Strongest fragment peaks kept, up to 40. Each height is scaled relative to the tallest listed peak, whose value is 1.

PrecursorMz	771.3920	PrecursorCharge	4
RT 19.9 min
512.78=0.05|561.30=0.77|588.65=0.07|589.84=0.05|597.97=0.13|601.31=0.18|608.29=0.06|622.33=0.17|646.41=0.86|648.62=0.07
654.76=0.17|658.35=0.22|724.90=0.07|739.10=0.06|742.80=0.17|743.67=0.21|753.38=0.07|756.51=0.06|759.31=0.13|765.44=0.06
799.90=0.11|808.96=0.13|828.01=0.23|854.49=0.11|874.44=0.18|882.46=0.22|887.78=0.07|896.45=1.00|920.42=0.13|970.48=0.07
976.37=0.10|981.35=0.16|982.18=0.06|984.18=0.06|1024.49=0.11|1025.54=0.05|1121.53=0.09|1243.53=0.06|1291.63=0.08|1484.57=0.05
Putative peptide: [+229.1629]-GDRGENGSP[+15.9949]GAP[+15.9949]GAP[+15.9949]GHP[+15.9949]GPP[+15.9949]GPVGPAGK[+229.1629]
Match confidence: very low
Other contenders: none in contention
Assigned peaks:
ion	m/z
b17^2	896.45
y12^2	646.41
y10^2	561.30
b16^2	828.01
y5	658.35
y14^2 or b22^3	743.67
y4	601.31
b11^2	622.33
b14^2	742.80
b19^3	654.76
b19^2	981.35
y18^2	920.42
b24^3	808.96
b17^3	597.97
y7	854.49
y9	1024.49
y15^2	799.90
y10	1121.53
y12	1291.63
b11	1243.53
b14	1484.57
y9^2	512.78
y9 isotope	1025.54

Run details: The sample material stems from Homo sapiens. Proteins were cut into peptides with trypsin. Fragmentation by CID; spectra measured on Orbitrap Fusion. Fragment m/z values are accurate only to about 0.5.